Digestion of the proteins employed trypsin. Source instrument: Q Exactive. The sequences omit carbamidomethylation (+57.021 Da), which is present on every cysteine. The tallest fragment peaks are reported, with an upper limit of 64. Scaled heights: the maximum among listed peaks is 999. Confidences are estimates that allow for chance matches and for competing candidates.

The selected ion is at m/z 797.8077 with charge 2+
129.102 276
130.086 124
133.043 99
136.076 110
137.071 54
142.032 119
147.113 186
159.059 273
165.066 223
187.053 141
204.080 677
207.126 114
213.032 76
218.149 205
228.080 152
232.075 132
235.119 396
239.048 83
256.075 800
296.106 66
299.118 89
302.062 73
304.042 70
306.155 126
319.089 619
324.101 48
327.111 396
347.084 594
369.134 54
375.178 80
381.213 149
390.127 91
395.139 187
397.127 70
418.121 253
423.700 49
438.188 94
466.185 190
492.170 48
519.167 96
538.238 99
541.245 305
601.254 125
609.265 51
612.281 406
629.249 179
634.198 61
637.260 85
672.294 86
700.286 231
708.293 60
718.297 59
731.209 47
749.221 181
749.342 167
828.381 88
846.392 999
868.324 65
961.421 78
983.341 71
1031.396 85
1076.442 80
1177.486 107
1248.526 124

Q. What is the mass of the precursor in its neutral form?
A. The value is 1593.601 Da, the product of (m/z − 1.00728) and 2.

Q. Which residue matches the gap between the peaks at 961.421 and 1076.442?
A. The interval measures 115.021 and matches aspartate (D), residue mass 115.027.

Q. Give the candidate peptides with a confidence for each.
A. (+26)-CCATDDPHACYAK (90%)

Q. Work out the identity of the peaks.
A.
129.102 y1-H2O
130.086 y1-NH3
133.043 imm(C(cam))
136.076 imm(Y)
147.113 y1
159.059 a1
187.053 b1
204.080 int. CA-CO
207.126 int. PH-CO
218.149 y2
232.075 int. CA
235.119 int. PH
296.106 int. CY-CO
306.155 int. PHA
319.089 a2
324.101 int. CY
347.084 b2
369.134 int. HAC
375.178 y6 2+
381.213 y3
390.127 a3
395.139 int. ACY
418.121 b3
423.700 y7 2+
466.185 int. PHAC
492.170 b8 2+
519.167 b4
541.245 y4
612.281 y5
629.249 int. PHACY
634.198 b5
700.286 int. PHACYA
731.209 b6-H2O
749.221 b6
749.342 y6
846.392 y7
961.421 y8
983.341 b8
1076.442 y9
1177.486 y10
1248.526 y11